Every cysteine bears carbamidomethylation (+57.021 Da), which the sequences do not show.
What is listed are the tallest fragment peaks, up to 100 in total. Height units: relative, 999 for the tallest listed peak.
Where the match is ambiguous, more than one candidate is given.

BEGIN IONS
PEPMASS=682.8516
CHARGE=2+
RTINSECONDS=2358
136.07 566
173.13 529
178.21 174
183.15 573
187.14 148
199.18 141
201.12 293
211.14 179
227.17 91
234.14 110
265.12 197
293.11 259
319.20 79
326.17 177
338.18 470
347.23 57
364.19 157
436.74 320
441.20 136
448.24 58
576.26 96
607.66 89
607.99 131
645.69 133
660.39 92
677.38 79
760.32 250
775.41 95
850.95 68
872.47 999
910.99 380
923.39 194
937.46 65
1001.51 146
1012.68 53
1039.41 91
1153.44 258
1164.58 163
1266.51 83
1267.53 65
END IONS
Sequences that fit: unassigned
Measured neutral mass: 1363.689 Da

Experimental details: Digestion enzyme: trypsin. Spectra from Orbitrap Fusion Lumos, fragmentation method HCD.